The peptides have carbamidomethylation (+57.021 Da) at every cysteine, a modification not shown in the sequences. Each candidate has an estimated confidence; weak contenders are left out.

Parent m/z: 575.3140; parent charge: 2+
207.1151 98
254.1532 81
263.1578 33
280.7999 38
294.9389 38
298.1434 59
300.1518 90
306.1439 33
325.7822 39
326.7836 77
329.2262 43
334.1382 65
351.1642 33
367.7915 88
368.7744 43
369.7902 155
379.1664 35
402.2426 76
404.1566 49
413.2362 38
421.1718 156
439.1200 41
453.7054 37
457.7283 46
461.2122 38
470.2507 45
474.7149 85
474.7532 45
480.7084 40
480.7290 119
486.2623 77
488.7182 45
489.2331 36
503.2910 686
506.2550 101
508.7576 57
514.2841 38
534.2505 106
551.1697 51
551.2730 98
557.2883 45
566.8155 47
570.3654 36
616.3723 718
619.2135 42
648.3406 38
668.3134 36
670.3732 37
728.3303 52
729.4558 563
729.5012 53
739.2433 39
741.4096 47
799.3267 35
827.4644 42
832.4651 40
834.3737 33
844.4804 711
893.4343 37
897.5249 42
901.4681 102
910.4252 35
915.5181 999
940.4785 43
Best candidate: SFADLITNLR
Match probability: 0.99
Elemental formula: C51H84N14O16; Theoretical neutral mass: 1148.6190 Da; Share of listed intensity explained: 63%; Bonds covered: 6 of 9; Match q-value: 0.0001; From protein: Multidrug resistance-associated protein 4 (LOC515333, G3MW12); Protein positions: 294-303; Neutral mass: 1148.613 Da
Annotated peaks: 300.15 ADL internal, 306.14 b3, 334.14 FAD internal, 402.24 y3, 413.24 ADLI internal, 421.17 b4, 486.26 y4-17, 503.29 y4, 506.26 a5, 534.25 b5, 616.37 y5, 729.46 y6, 844.48 y7, 915.52 y8

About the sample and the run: The biological material was derived from Bos taurus. Embryo pools lysed, reduced, alkylated and Trypsin/LysC digested with PreOmics iST kit; one embryo-equivalent (~300 ng) on Aurora C18 nanoLC column, 120 min gradient, timsTOF Pro DDA-PASEF; spectral counting quantification. Sample details: strain: Holstein (donor dams); material: pooled embryos; setting: developed in vivo; time: blastocyst. Proteins were cut into peptides with trypsin. Instrument for these spectra: timsTOF Pro.